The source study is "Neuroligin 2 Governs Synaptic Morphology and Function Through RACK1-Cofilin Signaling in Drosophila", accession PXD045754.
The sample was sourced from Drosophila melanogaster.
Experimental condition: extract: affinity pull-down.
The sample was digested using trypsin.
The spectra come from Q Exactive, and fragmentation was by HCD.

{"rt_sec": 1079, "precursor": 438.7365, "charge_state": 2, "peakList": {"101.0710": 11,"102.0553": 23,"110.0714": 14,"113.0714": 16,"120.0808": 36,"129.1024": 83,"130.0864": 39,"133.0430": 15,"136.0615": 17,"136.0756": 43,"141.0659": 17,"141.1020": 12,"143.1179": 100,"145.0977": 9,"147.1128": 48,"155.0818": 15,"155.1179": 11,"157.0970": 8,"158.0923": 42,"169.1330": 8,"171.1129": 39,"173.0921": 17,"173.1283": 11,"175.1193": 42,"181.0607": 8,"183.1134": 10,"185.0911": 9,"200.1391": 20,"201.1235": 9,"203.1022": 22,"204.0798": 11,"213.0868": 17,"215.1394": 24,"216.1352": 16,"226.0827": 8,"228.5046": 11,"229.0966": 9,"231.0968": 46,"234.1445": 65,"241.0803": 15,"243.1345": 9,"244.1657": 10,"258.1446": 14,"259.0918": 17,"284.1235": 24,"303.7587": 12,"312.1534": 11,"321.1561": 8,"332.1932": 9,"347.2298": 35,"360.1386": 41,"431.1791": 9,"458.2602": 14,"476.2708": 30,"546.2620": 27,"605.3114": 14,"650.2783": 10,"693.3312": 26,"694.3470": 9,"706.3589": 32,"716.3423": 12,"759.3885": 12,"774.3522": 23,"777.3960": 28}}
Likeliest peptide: VATEELSK (confident, 99%)
Mods: none
Calculated mass: 875.4600 Da
Mass error: -1.8 ppm
Explained intensity: 45%
Neutral mass: 875.458 Da
Residues whose order the peaks leave open: none
Interpreted peaks: a2 = 143.1179, y1-H2O = 129.1024, y2 = 234.1445, y1 = 147.1128, internal TEE = 360.1386, b2 = 171.1129, y1-NH3 = 130.0864, y3 = 347.2298, y6 = 706.3589, y4 = 476.2708, y7 = 777.3960, imm E = 102.0553, y2-H2O = 216.1352, y4-H2O = 458.2602, y5 = 605.3114, y7-H2O = 759.3885, a3 = 244.1657, internal ATEE = 431.1791